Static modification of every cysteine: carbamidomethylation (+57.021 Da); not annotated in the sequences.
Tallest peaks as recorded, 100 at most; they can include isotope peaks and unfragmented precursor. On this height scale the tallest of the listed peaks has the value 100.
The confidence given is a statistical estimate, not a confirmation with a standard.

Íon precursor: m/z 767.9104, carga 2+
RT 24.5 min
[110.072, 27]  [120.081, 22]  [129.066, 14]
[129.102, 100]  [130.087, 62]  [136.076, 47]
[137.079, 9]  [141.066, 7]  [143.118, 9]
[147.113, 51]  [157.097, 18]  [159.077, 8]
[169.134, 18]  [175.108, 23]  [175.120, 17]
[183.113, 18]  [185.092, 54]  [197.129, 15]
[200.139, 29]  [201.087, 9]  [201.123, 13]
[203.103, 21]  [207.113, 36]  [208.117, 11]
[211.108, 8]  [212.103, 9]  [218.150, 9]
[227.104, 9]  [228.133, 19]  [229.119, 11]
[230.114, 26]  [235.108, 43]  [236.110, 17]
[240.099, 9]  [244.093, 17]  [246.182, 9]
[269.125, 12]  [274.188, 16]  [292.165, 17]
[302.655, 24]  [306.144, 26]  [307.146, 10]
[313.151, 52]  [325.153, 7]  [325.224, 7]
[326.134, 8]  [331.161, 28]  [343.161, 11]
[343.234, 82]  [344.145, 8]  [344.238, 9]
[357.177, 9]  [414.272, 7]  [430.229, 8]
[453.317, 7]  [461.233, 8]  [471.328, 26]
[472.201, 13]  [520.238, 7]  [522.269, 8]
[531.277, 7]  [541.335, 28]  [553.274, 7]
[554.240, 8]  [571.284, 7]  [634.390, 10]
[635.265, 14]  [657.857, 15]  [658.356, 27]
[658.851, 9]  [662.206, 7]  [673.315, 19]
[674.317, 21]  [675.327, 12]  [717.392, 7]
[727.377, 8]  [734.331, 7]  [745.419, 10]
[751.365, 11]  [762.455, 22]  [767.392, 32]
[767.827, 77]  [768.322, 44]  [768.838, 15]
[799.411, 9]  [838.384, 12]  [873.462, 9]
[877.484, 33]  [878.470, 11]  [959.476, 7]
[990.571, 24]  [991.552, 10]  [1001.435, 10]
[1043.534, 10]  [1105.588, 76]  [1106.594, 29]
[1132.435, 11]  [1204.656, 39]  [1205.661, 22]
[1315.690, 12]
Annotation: 147.113 (y1); 246.182 (y2); 343.234 (y3); 471.328 (y4); 634.390 (y5); 762.455 (y6); 877.484 (y7); 990.571 (y8); 1105.588 (y9); 1204.656 (y10); 717.392 (y12^2+); 203.103 (b2); 331.161 (b3); 430.229 (b4); 129.102 (y1-H2O); 130.087 (y1-NH3); 325.224 (y3-H2O); 453.317 (y4-H2O); 745.419 (y6-NH3); 1315.690 (y11-NH3); 657.857 (y11-H2O^2+); 658.356 (y11-NH3^2+); 185.092 (b2-H2O); 313.151 (b3-H2O); 175.108 (a2); 169.134 (internal PV-CO); 197.129 (internal PV); 200.139 (internal QV-CO); 201.123 (internal DL-CO); 212.103 (internal TQ-H2O); 228.133 (internal QV); 229.119 (internal DL); 230.114 (internal TQ); 244.093 (internal DQ); 292.165 (internal YK); 343.161 (internal QVD); 344.145 (internal DLD); 357.177 (internal LDQ); 472.201 (internal DLDQ); 520.238 (internal LDQY); 136.076 (immonium Y); 137.079 (immonium Y 13C); 344.238 (y3 13C); 1106.594 (y9 13C); 1205.661 (y10 13C)
Plausible peptides:
1. TTQVDLDQYKPVK: 99%
Formula: C68H111N17O23
Monoisotopic mass: 1533.8039 Da
Error: +1.5 ppm
Matched intensity: 58%
Cleavages seen: 12 of 12
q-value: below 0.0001
From protein: Expressed conserved protein (EmuJ_000701500, A0A068Y8B9)
Protein positions: 2632-2644
Protein's organism: Echinococcus multilocularis
Measured neutral mass: 1533.806 Da

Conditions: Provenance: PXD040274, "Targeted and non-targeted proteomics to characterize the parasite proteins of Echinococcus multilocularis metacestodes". The analysed material came from Echinococcus multilocularis. Sample conditions: material: metacestode vesicle tissue; method: nanoLC C18, Q Exactive, data-dependent label-free. For digestion, trypsin was used. Ions fragmented via HCD.